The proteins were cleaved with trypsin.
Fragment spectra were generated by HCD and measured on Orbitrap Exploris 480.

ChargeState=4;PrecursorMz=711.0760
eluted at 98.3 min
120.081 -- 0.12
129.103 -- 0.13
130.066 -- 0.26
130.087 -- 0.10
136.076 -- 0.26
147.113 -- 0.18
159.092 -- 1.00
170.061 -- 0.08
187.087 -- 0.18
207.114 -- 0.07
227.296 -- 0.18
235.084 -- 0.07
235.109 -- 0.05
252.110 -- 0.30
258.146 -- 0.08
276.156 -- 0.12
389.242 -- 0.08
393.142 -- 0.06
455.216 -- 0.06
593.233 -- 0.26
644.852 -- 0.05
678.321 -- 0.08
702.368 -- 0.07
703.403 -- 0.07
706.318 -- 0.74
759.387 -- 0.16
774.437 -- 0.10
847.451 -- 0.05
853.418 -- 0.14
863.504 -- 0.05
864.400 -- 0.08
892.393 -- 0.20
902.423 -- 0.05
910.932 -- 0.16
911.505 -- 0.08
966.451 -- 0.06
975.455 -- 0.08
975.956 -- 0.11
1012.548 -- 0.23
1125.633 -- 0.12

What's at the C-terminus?
K, lysine.

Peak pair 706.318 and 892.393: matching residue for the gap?
Spacing 186.075 -> tryptophan (W), residue mass 186.079.

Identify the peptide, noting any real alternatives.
{"NHPDELWEDGMNDYITHASNILEK": "99%"}

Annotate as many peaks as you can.
| m/z | ion |
|---|---|
| 129.103 | y1-H2O+ |
| 130.087 | y1-NH3+ |
| 136.076 | Y immonium |
| 147.113 | y1+ |
| 159.092 | W immonium |
| 235.084 | b2-NH3+ |
| 252.110 | b2+ |
| 258.146 | y2-H2O+ |
| 276.156 | y2+ |
| 389.242 | y3+ |
| 393.142 | internal NDY |
| 455.216 | internal PDEL |
| 593.233 | b5+ |
| 644.852 | y11++ |
| 678.321 | a6+ |
| 702.368 | y12++ |
| 703.403 | y6+ |
| 706.318 | b6+ |
| 759.387 | y13++ |
| 774.437 | y7+ |
| 853.418 | y15++ |
| 864.400 | a7+ |
| 892.393 | b7+ |
| 902.423 | y16-NH3++ |
| 910.932 | y16++ |
| 911.505 | y8+ |
| 966.451 | y17-H2O++ |
| 975.455 | y17++ |
| 975.956 | y17++ isotope |
| 1012.548 | y9+ |
| 1125.633 | y10+ |